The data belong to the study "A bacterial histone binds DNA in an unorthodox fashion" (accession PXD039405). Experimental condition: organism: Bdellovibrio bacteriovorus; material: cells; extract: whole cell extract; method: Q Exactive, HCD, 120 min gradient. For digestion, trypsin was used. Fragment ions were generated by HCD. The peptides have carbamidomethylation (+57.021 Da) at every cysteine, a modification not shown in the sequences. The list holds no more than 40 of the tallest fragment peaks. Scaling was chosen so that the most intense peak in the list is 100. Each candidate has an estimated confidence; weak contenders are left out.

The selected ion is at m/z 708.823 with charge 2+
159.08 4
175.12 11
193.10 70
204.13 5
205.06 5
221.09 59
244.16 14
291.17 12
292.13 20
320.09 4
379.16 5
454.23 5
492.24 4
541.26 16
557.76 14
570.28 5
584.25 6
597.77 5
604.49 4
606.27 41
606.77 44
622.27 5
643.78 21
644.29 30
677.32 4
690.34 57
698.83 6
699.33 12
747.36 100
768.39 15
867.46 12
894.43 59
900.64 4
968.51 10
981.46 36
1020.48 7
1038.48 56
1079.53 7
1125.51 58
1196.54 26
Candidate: GYASGSFGPTTSER
Probability: 99%
Not ruled out: none found
Elemental formula: C60H89N17O23
Theoretical neutral mass: 1415.6317 Da
Observed mass: 1415.631 Da
What each peak is: {"y1": 175.12, "y4": 492.24, "y6": 690.34, "y7": 747.36, "y8": 894.43, "y9": 981.46, "y10": 1038.48, "y11": 1125.51, "y12": 1196.54, "b2": 221.09, "b3": 292.13, "b4": 379.16, "y10-H2O": 1020.48, "a2": 193.10, "int(AS)": 159.08}